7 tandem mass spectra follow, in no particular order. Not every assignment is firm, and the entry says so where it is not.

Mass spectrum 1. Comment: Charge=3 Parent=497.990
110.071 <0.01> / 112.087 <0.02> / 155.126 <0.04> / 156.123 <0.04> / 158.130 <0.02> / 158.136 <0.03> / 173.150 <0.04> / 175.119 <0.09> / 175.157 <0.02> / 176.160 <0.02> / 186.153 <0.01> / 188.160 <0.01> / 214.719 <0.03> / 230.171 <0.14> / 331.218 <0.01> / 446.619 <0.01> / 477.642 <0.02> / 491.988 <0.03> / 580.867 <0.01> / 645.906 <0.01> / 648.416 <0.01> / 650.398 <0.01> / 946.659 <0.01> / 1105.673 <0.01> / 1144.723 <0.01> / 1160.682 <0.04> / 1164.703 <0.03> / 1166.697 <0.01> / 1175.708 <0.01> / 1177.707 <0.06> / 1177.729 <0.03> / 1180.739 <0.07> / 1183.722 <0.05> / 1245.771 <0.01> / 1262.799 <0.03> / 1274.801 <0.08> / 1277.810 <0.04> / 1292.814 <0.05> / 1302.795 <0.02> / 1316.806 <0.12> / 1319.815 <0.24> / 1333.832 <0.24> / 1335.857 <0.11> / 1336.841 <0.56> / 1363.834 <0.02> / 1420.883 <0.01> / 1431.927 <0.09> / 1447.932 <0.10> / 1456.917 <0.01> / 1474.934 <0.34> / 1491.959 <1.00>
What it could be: {"[TMT6plex]-TNTK[TMT6plex]GK[TMT6plex]R": "more likely than not"}
Matched peaks: 112.087 = imm(R-NH3), 175.119 = y1, 230.171 = whole tag, 331.218 = b1, 491.988 = parent-H2O+++, 946.659 = y4, 1144.723 = y6-NH3, 1491.959 = parent

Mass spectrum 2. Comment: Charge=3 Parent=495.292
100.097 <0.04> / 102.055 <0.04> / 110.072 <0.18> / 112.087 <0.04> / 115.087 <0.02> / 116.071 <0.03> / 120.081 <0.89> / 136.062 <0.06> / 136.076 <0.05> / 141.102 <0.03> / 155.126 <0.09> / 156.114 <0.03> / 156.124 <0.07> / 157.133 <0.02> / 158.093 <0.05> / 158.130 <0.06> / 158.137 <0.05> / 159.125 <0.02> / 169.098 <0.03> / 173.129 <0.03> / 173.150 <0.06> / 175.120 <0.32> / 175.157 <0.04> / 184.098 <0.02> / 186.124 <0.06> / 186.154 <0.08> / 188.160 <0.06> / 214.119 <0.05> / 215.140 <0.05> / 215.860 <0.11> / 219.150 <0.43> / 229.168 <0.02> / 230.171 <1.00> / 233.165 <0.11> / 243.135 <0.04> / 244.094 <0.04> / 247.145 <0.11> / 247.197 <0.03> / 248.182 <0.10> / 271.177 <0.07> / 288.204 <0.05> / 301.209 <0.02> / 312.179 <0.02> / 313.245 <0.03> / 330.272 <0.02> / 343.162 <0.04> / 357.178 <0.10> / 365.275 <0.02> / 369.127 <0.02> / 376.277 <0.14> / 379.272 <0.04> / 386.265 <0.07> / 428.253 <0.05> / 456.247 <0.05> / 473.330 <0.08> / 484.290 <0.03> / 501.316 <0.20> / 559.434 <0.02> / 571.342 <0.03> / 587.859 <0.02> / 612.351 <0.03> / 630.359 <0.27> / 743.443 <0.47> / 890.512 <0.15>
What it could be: unknown

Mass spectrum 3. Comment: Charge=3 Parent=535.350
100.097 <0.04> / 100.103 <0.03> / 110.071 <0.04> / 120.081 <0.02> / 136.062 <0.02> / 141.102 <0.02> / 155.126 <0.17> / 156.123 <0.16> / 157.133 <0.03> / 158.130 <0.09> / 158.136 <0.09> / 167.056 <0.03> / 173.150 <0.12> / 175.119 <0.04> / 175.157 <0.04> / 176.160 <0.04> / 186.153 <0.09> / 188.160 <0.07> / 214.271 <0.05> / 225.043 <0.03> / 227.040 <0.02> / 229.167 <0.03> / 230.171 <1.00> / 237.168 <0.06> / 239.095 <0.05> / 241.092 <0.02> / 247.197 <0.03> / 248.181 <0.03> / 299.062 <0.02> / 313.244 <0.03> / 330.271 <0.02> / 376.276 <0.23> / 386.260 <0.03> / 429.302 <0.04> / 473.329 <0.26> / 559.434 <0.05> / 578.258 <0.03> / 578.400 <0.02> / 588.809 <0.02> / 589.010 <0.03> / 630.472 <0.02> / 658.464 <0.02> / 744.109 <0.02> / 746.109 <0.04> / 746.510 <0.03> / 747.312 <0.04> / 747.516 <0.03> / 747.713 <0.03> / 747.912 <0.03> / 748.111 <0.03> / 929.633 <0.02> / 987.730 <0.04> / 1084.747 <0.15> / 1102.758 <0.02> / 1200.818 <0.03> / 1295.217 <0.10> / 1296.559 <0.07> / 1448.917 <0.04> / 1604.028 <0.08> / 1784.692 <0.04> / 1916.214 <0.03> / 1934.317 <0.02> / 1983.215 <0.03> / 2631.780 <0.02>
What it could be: no peptide assigned

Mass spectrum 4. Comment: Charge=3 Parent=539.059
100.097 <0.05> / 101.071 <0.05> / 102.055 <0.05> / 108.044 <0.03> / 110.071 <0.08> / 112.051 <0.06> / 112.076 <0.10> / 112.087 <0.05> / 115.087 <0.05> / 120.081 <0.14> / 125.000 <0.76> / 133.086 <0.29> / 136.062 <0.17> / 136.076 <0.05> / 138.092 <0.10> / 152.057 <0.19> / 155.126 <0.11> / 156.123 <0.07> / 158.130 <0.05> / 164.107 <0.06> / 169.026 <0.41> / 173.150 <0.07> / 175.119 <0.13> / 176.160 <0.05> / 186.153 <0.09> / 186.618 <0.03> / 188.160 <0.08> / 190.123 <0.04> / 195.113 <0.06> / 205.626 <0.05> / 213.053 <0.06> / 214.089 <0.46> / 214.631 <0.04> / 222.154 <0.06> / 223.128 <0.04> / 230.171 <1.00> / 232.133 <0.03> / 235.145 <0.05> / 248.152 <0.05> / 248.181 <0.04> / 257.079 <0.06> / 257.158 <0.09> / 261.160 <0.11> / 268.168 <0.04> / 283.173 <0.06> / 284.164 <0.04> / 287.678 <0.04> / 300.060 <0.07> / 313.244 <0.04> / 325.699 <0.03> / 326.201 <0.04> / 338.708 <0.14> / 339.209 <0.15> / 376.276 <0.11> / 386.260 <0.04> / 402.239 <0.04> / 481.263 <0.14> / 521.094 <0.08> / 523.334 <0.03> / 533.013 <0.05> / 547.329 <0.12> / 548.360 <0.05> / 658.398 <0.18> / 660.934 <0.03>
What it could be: no reliable match

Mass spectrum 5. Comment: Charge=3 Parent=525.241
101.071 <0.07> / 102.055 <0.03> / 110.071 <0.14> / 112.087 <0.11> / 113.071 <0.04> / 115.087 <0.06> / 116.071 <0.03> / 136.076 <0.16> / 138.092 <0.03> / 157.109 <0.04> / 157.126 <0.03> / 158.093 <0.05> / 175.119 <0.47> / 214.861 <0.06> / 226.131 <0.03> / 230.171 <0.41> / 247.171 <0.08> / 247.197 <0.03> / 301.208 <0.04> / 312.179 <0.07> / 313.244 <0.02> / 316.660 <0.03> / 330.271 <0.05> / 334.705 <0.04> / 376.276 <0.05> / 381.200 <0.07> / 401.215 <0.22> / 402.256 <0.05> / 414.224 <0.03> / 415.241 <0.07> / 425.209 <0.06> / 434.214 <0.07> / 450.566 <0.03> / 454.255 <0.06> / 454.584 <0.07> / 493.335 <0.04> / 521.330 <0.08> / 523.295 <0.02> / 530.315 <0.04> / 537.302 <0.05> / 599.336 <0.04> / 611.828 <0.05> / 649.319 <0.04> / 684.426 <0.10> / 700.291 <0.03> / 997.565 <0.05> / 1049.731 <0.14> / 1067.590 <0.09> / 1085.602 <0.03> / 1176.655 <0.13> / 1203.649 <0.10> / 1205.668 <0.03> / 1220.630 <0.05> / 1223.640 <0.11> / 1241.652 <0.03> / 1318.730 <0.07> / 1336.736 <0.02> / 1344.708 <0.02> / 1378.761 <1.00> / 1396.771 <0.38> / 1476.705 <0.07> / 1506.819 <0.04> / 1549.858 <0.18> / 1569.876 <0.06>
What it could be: {"[TMT6plex]-ATQS[Phospho]IERS[Phospho]HR": "almost certain"}
Bonds covered: 5 of 9 | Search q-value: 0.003 | Order taken from the database: S4-S8
Matched peaks: 101.071 = imm(Q), 102.055 = imm(E), 110.071 = imm(H), 112.087 = imm(R-NH3), 157.109 = y1-H2O, 158.093 = y1-NH3, 175.119 = y1, 230.171 = whole tag, 301.208 = b1, 312.179 = y2, 381.200 = y3-H3PO4, 402.256 = b2, 530.315 = b3, 537.302 = y4-H3PO4, 599.336 = b4-H3PO4, 997.565 = b7-H3PO4

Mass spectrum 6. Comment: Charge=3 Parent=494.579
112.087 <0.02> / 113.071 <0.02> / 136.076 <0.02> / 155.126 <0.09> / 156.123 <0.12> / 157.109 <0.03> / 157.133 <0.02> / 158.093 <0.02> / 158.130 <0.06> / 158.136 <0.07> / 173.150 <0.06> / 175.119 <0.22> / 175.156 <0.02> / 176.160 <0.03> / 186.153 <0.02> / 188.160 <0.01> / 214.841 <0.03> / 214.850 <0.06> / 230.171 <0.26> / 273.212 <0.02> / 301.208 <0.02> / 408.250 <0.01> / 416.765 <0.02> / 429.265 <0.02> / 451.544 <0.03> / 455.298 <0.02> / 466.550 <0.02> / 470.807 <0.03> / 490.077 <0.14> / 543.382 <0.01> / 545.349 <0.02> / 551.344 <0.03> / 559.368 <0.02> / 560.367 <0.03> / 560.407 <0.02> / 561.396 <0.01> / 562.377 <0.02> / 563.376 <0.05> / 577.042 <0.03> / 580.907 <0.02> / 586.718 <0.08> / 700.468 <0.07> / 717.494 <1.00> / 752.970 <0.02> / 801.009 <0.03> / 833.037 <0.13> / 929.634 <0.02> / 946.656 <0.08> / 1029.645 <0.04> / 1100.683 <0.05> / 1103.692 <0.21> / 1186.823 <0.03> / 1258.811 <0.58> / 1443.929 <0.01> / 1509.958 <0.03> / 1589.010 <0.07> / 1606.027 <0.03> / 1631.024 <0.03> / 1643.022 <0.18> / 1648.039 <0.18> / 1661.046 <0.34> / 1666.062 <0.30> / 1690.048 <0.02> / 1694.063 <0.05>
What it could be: unidentified

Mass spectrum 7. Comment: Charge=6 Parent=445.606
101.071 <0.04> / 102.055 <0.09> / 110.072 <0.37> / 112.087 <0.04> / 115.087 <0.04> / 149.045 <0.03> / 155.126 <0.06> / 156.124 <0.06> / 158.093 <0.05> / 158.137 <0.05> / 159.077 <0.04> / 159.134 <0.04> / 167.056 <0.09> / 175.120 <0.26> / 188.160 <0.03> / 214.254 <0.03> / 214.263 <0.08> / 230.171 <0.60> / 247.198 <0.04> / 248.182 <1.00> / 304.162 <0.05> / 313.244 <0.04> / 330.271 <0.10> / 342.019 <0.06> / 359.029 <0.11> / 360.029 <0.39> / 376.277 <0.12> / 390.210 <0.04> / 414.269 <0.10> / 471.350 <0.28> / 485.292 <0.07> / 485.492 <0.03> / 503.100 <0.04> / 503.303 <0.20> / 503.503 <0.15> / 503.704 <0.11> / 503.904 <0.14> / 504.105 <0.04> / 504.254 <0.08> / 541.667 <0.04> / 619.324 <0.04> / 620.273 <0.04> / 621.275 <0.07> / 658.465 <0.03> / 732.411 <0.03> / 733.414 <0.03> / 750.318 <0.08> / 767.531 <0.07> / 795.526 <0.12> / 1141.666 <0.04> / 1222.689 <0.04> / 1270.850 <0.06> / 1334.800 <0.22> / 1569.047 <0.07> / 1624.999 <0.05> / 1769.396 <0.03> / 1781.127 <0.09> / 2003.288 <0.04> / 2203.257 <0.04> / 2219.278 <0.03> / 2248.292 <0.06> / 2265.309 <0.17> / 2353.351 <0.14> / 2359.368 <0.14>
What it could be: unknown

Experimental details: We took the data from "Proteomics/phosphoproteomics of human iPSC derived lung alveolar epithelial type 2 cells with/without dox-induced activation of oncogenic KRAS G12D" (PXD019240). Source species: Homo sapiens. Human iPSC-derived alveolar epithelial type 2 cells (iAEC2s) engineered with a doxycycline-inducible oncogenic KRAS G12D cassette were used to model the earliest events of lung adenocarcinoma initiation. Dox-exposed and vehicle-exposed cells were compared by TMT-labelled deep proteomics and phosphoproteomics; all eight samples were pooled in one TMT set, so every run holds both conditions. Proteolysis was carried out with trypsin. Run on Q Exactive HF-X. The software merged each recognised isotope cluster into one peak at charge 1.